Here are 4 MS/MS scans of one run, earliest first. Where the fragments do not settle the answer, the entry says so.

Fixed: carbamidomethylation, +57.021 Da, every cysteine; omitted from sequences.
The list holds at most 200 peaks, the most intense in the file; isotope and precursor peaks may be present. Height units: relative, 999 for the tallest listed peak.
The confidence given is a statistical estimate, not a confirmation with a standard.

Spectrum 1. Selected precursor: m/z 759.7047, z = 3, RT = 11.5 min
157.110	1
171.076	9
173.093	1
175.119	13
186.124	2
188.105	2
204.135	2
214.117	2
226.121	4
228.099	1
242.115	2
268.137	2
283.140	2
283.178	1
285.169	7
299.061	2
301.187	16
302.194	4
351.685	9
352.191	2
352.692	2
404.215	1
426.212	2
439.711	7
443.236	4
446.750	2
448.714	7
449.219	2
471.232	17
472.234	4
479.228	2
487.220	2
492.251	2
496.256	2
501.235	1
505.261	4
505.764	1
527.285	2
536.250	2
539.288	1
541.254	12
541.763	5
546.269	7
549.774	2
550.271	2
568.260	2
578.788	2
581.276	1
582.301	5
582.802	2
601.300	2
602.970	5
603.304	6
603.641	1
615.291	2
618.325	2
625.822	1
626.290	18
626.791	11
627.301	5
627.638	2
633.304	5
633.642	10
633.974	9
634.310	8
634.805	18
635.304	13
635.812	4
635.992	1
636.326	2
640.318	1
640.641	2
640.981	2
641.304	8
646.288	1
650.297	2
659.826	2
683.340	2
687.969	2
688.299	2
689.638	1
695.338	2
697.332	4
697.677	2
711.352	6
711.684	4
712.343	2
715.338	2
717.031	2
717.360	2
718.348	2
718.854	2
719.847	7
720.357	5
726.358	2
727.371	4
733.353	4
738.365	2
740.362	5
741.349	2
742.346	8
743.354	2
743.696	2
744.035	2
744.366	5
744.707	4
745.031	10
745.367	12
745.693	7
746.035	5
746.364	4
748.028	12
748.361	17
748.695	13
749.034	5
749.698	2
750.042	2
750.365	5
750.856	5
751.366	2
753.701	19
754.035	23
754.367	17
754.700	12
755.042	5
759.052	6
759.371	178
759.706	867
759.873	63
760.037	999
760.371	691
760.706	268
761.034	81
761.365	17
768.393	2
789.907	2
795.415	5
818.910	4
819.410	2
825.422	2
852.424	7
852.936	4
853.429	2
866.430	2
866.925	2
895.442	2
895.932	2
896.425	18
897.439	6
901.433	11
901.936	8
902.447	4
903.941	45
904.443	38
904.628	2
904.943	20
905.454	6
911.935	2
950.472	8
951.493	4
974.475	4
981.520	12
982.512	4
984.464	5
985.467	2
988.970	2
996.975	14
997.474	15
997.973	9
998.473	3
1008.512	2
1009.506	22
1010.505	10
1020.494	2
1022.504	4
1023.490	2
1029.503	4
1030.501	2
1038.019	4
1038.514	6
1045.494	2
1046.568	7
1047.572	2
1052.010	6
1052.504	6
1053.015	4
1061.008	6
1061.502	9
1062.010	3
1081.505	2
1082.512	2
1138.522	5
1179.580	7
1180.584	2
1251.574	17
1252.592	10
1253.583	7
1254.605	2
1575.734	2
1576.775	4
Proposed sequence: GARGEP[Oxidation]GPTGLP[Oxidation]GPP[Oxidation]GERGGP[Oxidation]GSR
Certainty: 40%
Alternatives: none
Peak identities: y1-H2O (157.110) | P[Oxidation]G internal (171.076) | y1 (175.119) | GGP[Oxidation] internal (228.099) | b3-NH3 (268.137) | b3 (285.169) | y7^2 (351.685) | y7^2 M+1 (352.191) | b10-H2O^2 (439.711) | a5 (443.236) | b10^2 (448.714) | b10^2 M+1 (449.219) | b5 (471.232) | b5 M+1 (472.234) | b11-H2O^2 (496.256) | y10^2 (501.235) | b11^2 (505.261) | b11^2 M+1 (505.764) | P[Oxidation]GPTGL internal (539.288) | y11-NH3^2 (541.254) | y6 (546.269) | y11^2 (549.774) | y11^2 M+1 (550.271) | y13-NH3^2 (626.290) | y13-NH3^2 M+1 (626.791) | y13^2 (634.805) | y13^2 M+1 (635.304) | b7 (641.304) | b15^2 (695.338) | y15-NH3^2 (711.352) | b16-NH3^2 (715.338) | y15^2 (719.847) | b8 (738.365) | precursor-H2O^3 (753.701) | precursor-H2O^3 M+1 (754.035) | precursor-H2O^3 M+2 (754.367) | precursor-H2O^3 M+3 (754.700) | precursor^3 (759.706) | precursor^3 M+1 (760.037) | precursor^3 M+2 (760.371) | precursor^3 M+3 (760.706) | y17^2 (818.910) | y17^2 M+1 (819.410) | b18^2 (866.430) | b18^2 M+1 (866.925) | y19-NH3^2 (895.442) | b10 (896.425) | y19^2 (903.941) | y19^2 M+1 (904.443) | y19^2 M+2 (904.943) | a11 (981.520) | y10-NH3 (984.464) | y10-NH3 M+1 (985.467) | y21^2 (996.975) | y21^2 M+1 (997.474) | y21^2 M+2 (997.973) | y21^2 M+3 (998.473) | b11 (1009.506) | b11 M+1 (1010.505) | b23^2 (1052.010) | b23^2 M+1 (1052.504) | b23^2 M+2 (1053.015) | y11-NH3 (1081.505) | y11-NH3 M+1 (1082.512) | y12-NH3 (1138.522) | b13 (1179.580) | b13 M+1 (1180.584) | y13-NH3 (1251.574) | b17 (1575.734)

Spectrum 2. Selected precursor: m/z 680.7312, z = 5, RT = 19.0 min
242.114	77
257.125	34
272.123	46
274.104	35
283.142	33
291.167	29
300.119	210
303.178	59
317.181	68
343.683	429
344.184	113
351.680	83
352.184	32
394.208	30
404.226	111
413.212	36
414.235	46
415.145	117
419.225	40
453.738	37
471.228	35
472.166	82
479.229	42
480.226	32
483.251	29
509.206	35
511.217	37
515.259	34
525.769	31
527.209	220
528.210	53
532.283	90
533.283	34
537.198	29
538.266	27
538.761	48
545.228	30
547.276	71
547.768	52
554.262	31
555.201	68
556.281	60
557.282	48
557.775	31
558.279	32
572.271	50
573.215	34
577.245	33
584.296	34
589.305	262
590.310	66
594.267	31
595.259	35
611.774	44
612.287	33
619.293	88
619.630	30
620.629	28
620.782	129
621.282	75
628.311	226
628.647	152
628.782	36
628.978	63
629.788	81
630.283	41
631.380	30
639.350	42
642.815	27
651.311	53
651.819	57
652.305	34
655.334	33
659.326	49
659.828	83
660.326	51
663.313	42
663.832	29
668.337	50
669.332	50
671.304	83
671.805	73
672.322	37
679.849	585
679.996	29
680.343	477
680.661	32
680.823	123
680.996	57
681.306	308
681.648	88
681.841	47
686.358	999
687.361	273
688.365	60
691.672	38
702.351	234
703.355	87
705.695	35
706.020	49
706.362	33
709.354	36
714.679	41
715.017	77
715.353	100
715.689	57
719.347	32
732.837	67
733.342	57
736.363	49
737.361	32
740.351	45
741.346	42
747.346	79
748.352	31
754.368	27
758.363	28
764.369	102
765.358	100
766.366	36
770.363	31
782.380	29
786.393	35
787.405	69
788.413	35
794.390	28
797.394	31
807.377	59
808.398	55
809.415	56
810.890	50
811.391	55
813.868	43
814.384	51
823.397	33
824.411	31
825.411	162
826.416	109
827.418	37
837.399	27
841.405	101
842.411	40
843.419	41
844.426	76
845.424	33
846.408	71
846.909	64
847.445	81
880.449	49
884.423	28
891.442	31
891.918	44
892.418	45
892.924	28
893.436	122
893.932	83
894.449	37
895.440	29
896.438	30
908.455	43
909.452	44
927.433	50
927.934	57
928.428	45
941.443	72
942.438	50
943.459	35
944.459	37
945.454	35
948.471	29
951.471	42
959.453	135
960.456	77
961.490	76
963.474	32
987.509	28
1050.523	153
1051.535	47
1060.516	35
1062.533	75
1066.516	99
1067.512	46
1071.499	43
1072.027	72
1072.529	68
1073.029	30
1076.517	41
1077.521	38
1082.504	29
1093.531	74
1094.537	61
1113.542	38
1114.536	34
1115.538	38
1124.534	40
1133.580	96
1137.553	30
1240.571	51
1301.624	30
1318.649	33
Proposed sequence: unidentified

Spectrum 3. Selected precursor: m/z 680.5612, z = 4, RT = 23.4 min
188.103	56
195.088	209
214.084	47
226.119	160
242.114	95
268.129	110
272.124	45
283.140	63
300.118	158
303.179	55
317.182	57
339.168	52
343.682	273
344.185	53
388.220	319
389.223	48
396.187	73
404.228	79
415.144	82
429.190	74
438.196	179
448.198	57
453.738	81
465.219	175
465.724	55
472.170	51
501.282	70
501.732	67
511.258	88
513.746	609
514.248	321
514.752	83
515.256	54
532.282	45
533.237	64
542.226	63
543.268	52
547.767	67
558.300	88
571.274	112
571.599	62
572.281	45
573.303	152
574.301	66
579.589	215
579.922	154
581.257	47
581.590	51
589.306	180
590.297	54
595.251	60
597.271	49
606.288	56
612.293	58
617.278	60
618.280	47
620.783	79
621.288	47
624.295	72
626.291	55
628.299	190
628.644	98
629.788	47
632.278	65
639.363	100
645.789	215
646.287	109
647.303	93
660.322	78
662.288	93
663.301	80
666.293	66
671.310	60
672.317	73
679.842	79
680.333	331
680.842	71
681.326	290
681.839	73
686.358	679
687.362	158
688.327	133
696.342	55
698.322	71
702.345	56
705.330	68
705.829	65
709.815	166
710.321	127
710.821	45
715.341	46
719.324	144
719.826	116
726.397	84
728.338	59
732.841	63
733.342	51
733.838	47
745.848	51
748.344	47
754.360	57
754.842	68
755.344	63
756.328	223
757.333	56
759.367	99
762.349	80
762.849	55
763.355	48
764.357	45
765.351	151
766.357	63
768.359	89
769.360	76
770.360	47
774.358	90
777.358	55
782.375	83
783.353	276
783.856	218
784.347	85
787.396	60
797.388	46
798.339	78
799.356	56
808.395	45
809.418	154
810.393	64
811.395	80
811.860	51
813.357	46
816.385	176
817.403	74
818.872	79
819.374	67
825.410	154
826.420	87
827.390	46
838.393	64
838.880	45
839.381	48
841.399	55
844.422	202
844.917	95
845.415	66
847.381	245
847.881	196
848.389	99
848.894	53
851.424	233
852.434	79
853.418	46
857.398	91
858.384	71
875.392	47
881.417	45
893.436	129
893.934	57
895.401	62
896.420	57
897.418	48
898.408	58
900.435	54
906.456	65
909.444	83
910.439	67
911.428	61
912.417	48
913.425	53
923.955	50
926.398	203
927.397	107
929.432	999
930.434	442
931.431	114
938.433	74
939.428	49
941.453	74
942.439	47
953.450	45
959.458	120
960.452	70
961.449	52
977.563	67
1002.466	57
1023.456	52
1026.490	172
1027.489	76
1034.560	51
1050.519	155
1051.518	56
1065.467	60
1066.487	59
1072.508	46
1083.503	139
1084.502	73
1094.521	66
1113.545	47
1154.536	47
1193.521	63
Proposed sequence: GAP[Oxidation]GDRGEP[Oxidation]GPP[Oxidation]GPAGFAGPP[Oxidation]GADGQP[Oxidation]GAK
Certainty: 35%
Alternatives: none
Peak identities: GPA internal (226.119) | b3 (242.114) | P[Oxidation]GP internal (268.129) | GPAG internal (283.140) | GEP[Oxidation] internal (300.118) | P[Oxidation]GPA internal (339.168) | y4 (388.220) | y4 M+1 (389.223) | P[Oxidation]GPAG internal (396.187) | P[Oxidation]GPP[Oxidation]G internal (438.196) | y10^2 (465.219) | y10^2 M+1 (465.724) | y11^2 (513.746) | y11^2 M+1 (514.248) | y11^2 M+2 (514.752) | y11^2 M+3 (515.256) | y6 (573.303) | y6 M+1 (574.301) | b14^2 (645.789) | b14^2 M+1 (646.287) | y7 (688.327) | b16^2 (709.815) | b16^2 M+1 (710.321) | b16^2 M+2 (710.821) | y16^2 (715.341) | a8 (728.338) | b8 (756.328) | b8 M+1 (757.333) | y8 (759.367) | b17^2 (783.353) | b17^2 M+1 (783.856) | y9-NH3 (799.356) | y9 (816.385) | b18^2 (818.872) | b18^2 M+1 (819.374) | b19^2 (847.381) | b19^2 M+1 (847.881) | b19^2 M+2 (848.389) | b19^2 M+3 (848.894) | a10 (898.408) | y10-H2O (911.428) | b10 (926.398) | b10 M+1 (927.397) | y10 (929.432) | y10 M+1 (930.434) | y10 M+2 (931.431) | b11 (1023.456) | y11 (1026.490) | y11 M+1 (1027.489) | b24-NH3^2 (1065.467) | y12-NH3 (1066.487) | y12 (1083.503) | y12 M+1 (1084.502) | y13 (1154.536) | b13 (1193.521)

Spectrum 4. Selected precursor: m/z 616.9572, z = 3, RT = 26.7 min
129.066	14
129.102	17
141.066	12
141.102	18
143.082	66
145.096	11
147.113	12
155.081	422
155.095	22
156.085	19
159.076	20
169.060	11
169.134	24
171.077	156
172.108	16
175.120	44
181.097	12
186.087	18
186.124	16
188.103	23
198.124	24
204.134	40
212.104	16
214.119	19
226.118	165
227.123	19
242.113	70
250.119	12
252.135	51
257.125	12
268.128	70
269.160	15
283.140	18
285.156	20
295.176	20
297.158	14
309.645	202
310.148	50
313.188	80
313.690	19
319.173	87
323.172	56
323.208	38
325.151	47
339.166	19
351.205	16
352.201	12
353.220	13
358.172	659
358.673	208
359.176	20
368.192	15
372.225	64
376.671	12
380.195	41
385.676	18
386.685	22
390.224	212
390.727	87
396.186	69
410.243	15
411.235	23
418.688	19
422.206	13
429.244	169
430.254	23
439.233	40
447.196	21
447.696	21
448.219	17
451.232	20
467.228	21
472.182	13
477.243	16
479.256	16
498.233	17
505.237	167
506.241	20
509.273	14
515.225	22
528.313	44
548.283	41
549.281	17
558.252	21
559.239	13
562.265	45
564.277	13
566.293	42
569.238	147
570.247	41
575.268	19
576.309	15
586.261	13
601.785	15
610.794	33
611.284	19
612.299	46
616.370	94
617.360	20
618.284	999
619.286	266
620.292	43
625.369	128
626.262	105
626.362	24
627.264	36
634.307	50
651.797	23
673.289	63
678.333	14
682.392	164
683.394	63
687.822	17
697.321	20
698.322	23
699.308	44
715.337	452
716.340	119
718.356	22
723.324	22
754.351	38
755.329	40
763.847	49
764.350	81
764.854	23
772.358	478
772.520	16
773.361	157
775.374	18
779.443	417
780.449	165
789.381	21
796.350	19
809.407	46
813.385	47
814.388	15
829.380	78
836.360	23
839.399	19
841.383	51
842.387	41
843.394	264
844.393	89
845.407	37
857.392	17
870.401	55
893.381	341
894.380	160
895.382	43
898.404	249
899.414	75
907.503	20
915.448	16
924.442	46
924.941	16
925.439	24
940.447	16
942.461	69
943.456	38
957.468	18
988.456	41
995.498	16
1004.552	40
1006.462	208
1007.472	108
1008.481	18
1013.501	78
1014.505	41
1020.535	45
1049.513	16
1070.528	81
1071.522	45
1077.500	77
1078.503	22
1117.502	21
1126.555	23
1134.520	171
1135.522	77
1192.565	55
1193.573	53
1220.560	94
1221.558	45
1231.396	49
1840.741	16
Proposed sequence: GPP[Oxidation]GP[Oxidation]MGPP[Oxidation]GLAGPP[Oxidation]GESGR
Certainty: 35%
Alternatives: GPP[Oxidation]GPM[Oxidation]GPP[Oxidation]GLAGPP[Oxidation]GESGR - 30%
Peak identities for the first candidate: AG internal (129.066) | P[Oxidation]G-CO internal (143.082) | b2 (155.081) | b2 M+1 (156.085) | P[Oxidation]G internal (171.077) | y1 (175.120) | AGP internal (226.118) | AGP internal M+1 (227.123) | b3-H2O (250.119) | b3 (268.128) | y6^2 (309.645) | y6^2 M+1 (310.148) | y3 (319.173) | b4 (325.151) | AGPP[Oxidation] internal (339.166) | y7^2 (358.172) | y7^2 M+1 (358.673) | y7^2 M+2 (359.176) | y8^2 (386.685) | y9^2 (422.206) | y4 (448.219) | P[Oxidation]GP[Oxidation]MG internal (472.182) | y5 (505.237) | y5 M+1 (506.241) | PP[Oxidation]GLAG internal (509.273) | b6 (569.238) | precursor-NH3^3 (611.284) | y13^2 (612.299) | b7 (626.262) | b7 M+1 (627.264) | y7-H2O (697.321) | y7 (715.337) | y7 M+1 (716.340) | y8-H2O (754.351) | y8-NH3 (755.329) | y8 (772.358) | y8 M+1 (773.361) | b9 (836.360) | y9 (843.394) | y9 M+1 (844.393) | b10 (893.381) | b10 M+1 (894.380) | b10 M+2 (895.382) | b11-H2O (988.456) | y11-H2O (995.498) | b11 (1006.462) | b11 M+1 (1007.472) | b11 M+2 (1008.481) | y11 (1013.501) | y11 M+1 (1014.505) | a12 (1049.513) | b12 (1077.500) | b12 M+1 (1078.503) | y12 (1126.555) | b13 (1134.520) | b13 M+1 (1135.522)

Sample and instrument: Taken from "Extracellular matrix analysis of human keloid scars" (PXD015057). The origin of the sample is Homo sapiens. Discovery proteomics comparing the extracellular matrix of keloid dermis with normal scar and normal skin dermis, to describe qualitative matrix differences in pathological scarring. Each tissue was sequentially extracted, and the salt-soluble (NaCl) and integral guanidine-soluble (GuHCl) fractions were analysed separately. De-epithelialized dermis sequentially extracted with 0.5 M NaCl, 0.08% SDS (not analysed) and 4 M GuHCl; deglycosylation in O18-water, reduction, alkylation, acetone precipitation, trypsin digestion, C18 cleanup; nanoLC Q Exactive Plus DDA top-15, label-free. Sample conditions: material: dermis (de-epithelialized skin); extract: 4 M guanidine hydrochloride (integral ECM fraction). Protease for the digest: trypsin.